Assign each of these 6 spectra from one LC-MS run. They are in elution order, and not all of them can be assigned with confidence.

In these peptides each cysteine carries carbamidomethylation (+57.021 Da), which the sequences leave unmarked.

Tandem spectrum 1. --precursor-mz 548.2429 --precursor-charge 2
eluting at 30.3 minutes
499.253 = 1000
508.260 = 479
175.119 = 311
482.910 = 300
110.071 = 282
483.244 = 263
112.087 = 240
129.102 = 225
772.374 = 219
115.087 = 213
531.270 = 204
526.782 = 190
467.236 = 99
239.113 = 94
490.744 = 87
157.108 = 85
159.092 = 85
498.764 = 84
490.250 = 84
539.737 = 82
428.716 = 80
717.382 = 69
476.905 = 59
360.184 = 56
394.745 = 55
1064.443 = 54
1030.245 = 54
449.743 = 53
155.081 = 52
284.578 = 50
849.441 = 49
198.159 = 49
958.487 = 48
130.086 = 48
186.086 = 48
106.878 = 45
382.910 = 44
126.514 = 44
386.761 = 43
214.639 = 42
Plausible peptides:
1. RS(+79.97)PGSPVCR (85%)
2. RSPGS(+79.97)PVCR (5%)
Elemental formula: C40H71N16O16PS | Calculated monoisotopic mass: 1094.4692 Da | Mass error: +1.8 ppm | Protein's organism: Homo sapiens | Residues the ladder does not order: R1-S2, P3-S5, P6-C8
Assigned peaks for the leading candidate:
prec-98^2+	499.253
y1	175.119
Imm-R-17	112.087
y7	772.374
y4	531.270
b5-98	467.236
y1-18	157.108
prec-17^2+	539.737

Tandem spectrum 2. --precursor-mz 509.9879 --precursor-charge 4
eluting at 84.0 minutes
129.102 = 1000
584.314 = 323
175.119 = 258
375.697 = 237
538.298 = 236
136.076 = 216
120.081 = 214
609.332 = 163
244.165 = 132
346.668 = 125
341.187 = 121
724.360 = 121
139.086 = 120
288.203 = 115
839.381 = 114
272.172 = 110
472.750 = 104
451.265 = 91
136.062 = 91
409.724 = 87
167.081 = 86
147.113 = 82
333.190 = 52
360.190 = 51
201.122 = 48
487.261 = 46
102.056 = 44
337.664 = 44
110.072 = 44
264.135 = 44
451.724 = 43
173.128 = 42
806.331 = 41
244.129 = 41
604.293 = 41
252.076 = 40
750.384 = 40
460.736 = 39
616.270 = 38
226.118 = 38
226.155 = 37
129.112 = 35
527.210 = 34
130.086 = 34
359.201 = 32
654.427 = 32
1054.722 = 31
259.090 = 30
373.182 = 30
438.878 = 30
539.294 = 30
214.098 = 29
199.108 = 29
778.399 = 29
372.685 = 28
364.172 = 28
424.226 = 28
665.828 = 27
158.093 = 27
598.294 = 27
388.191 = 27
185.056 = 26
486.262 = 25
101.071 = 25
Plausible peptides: no reliable match

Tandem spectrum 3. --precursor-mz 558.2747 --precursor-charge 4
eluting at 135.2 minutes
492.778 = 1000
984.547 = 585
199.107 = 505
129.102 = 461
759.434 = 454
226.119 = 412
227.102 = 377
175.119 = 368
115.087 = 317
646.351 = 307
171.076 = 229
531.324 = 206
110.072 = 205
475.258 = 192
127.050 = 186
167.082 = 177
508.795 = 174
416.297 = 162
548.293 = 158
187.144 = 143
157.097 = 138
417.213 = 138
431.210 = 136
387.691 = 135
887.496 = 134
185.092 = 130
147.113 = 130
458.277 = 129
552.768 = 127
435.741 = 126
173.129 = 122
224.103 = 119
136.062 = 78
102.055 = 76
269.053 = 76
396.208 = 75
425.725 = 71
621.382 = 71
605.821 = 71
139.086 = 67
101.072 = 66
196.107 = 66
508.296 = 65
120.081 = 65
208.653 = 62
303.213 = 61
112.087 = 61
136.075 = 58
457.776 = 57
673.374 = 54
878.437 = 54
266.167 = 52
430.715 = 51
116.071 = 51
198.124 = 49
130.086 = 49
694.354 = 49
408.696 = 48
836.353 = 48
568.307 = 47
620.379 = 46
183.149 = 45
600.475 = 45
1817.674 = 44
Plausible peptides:
1. TS(+79.97)PLKDNPSPEPQLDDIKR (95%)
Elemental formula: C92H153N26O36P | Calculated monoisotopic mass: 2229.0678 Da | Mass error: +0.8 ppm | Protein's organism: Homo sapiens | Residues the ladder does not order: T1-S2, P3-N7, P8-S9, P10-E11
Assigned peaks:
y8^2+	492.778
y8	984.547
int(PE-28)	199.107
y6	759.434
int(PQ)	226.119
int(PE)	227.102
y1	175.119
y5	646.351
b2-98	171.076
y4	531.324
int(PS-18)	167.082
y3	416.297
y9-18^2+	548.293
int(PS-28)	157.097
y7	887.496
int(PS)	185.092
y7-17^2+	435.741
Imm-E	102.055
b2	269.053
y10^2+	605.821
Imm-Q	101.072
y3^2+	208.653
y2	303.213
Imm-R-17	112.087
y4^2+	266.167
int(PQ-28)	198.124
b7	836.353
int(PLKDN)	568.307

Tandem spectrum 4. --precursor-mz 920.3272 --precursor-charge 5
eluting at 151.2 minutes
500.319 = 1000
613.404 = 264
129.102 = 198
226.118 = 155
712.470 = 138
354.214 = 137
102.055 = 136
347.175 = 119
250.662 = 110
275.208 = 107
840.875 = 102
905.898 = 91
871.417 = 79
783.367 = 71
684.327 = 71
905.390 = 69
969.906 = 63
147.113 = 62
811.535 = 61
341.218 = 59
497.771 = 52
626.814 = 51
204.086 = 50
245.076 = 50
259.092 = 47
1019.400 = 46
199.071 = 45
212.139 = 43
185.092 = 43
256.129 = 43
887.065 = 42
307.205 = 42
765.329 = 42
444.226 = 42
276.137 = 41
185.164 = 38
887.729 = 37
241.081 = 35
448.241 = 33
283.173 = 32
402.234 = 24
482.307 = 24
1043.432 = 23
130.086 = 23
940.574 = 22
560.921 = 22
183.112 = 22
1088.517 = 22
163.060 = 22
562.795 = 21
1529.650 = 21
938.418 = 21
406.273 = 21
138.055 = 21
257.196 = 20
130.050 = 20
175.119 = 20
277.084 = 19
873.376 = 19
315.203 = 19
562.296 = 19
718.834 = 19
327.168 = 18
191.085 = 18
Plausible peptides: none found

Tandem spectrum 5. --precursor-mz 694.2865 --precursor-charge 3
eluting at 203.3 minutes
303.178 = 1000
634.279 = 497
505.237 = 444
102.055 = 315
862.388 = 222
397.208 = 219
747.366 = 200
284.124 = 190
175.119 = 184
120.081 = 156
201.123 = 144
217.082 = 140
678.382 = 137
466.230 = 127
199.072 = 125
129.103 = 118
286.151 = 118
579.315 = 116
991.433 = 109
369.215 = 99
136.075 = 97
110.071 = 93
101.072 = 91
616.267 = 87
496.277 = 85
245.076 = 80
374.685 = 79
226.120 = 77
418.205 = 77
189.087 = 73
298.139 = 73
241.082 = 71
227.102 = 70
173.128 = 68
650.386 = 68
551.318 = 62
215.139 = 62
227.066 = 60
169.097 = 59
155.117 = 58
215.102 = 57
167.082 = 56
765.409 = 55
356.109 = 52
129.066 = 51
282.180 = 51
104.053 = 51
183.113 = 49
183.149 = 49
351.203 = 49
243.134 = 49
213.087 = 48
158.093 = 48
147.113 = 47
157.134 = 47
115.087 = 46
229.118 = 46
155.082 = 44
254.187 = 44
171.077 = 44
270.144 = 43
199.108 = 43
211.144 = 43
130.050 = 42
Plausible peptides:
1. VDS(+79.97)LVSLS(+79.97)EEDLESDQR (55%)
2. VDS(+79.97)LVS(+79.97)LSEEDLESDQR (40%)
3. VDSLVS(+79.97)LS(+79.97)EEDLESDQR (5%)
Protein's organism: Homo sapiens
Assigned peaks for the leading candidate:
y2	303.178
y5	634.279
y4	505.237
Imm-E	102.055
y7	862.388
b4-98	397.208
y6	747.366
b3-98	284.124
y1	175.119
int(SL)	201.123
int(ES)	217.082
int(ES-18)	199.072
y2-17	286.151
y8	991.433
Imm-Q	101.072
y5-18	616.267
b5-98	496.277
int(ED)	245.076
y3	418.205
int(ES-28)	189.087
int(SL-28)	173.128
int(LE-28)	215.139
int(ED-18)	227.066
b2	215.102
int(SL-18)	183.113
int(LE)	243.134
y1-17	158.093
int(DL)	229.118

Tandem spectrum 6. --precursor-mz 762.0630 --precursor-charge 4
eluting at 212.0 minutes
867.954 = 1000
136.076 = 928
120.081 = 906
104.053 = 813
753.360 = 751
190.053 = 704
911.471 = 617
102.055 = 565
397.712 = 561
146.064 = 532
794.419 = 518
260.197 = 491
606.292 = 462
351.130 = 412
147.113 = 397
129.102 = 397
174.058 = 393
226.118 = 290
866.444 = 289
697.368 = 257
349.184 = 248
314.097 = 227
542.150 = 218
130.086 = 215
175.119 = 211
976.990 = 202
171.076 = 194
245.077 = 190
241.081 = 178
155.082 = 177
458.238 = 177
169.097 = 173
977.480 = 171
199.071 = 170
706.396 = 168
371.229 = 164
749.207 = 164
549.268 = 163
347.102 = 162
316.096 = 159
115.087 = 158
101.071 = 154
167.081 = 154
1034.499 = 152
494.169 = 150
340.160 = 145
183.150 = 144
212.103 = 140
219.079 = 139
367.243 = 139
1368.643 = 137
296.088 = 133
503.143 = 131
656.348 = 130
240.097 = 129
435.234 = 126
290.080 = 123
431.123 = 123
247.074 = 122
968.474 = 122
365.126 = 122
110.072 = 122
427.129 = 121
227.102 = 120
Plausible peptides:
1. (+42.01)-M(+15.99)EDS(+79.97)MDMDMSPLRPQNYLFGCELK (85%)
2. (+42.01)-MEDS(+79.97)M(+15.99)DMDMSPLRPQNYLFGCELK (10%)
Elemental formula: C124H194N31O46PS5 | Calculated monoisotopic mass: 3044.2135 Da | Mass error: +3.1 ppm | Protein's organism: Homo sapiens | Residues the ladder does not order: E2-M7, P11-Y17, C21-E22
Assigned peaks for the leading candidate:
y14^2+	867.954
Imm-Y	136.076
Imm-F	120.081
Imm-M	104.053
y6	753.360
b1	190.053
y15^2+	911.471
Imm-E	102.055
y2	260.197
y5	606.292
y1	147.113
y1-18	129.102
int(PQ)	226.118
y7	866.444
y1-17	130.086
y16^2+	976.990
int(ED)	245.077
int(PLRPQN)	706.396
y3-18	371.229
b6-98	749.207
y4	549.268
int(GCE)	347.102
Imm-Q	101.071
y17^2+	1034.499
int(FGCE)	494.169
int(PQN)	340.160
int(MS)	219.079
int(PLR)	367.243
b4-98	503.143
int(CE)	290.080
int(MD)	247.074
y16-17^2+	968.474
int(FGC)	365.126

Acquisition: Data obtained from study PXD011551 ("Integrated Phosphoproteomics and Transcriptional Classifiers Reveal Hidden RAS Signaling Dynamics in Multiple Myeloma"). The sample was taken from Homo sapiens. Cells lysed in guanidine HCl, trypsin digested, desalted on C18, phosphopeptides enriched by Fe3+-IMAC; nanoLC 3.5 h gradient on C18, Q Exactive Plus, data-dependent HCD, label-free. Sample conditions: health: multiple myeloma; strain: AMO-1; extract: phosphopeptide enrichment (Fe3+-IMAC). The protease used was trypsin. Data were collected with HCD fragmentation on Q Exactive Plus.